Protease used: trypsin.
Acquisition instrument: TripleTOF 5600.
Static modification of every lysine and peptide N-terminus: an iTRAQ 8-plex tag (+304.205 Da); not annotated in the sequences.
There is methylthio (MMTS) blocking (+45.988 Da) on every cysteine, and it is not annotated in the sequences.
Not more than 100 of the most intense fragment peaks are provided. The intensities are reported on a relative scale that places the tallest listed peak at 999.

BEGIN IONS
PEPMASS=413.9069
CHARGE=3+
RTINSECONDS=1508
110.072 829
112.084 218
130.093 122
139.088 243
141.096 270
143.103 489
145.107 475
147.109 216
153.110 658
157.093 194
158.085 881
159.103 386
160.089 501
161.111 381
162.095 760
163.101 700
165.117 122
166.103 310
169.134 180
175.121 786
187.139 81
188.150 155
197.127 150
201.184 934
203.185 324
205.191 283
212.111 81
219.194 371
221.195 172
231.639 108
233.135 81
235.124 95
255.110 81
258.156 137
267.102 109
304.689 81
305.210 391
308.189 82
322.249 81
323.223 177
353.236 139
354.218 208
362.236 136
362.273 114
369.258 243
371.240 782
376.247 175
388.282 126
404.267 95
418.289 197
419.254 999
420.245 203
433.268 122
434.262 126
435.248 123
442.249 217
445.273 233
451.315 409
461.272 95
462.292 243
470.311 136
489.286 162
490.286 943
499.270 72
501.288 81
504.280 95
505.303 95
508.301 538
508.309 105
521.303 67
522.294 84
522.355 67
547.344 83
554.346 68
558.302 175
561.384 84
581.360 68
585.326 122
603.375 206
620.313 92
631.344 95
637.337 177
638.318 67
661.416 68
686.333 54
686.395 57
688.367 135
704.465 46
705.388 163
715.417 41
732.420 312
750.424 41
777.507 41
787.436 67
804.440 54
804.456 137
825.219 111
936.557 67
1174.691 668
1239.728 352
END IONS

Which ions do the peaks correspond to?
419.25 b1; 490.29 b2; 110.07 imm. H; 175.12 y1; 371.24 y3; 508.30 y4; 305.21 intact tag; 732.42 b4; 462.29 a2; 354.22 y3-NH3; 603.38 b3; 637.34 y5; 435.25 b5(2+); 620.31 y5-NH3; 804.44 y7-NH3; 750.42 y6

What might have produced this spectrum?
* NAIEHPVR | 99%

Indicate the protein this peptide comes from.
Transmembrane 9 superfamily member 2 (TM9SF2, Q99805), residues 496 to 503.